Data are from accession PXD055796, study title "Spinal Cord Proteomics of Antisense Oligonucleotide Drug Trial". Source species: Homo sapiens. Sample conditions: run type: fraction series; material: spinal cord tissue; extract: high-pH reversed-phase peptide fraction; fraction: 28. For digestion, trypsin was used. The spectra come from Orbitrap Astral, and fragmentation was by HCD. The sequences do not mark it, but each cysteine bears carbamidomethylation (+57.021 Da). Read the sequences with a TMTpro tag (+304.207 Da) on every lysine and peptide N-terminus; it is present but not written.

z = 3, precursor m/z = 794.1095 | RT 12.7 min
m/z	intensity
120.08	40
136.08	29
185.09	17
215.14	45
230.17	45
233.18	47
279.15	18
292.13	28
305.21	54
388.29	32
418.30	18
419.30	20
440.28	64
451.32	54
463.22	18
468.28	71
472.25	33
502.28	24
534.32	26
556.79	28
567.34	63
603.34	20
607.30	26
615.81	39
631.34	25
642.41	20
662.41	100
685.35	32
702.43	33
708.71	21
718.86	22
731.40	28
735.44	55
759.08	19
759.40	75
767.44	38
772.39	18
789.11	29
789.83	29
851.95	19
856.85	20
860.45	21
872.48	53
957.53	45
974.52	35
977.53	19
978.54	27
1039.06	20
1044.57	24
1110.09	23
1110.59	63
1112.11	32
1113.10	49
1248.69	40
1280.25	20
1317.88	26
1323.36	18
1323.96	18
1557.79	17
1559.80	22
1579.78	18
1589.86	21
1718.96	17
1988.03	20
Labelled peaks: 451.32 = y1, 662.41 = y3, 567.34 = y7++, 1248.69 = y8, 468.28 = b1, 631.34 = b2, 759.40 = b3, 872.48 = b4, 440.28 = a1, 603.34 = a2, 731.40 = a3, 463.22 = internal FLDS, 472.25 = internal DSLR, 120.08 = imm F, 136.08 = imm Y, 305.21 = cleaved tag
Candidate peptides:
1) YYQLFLDSLRDPNK - 0.99
Elemental formula: C98[13C]14H172N22[15N]4O30; Calculated mass: 2379.3084 Da; Precursor error: -0.7 ppm; Intensity explained: 37%; Bonds covered: 8 of 13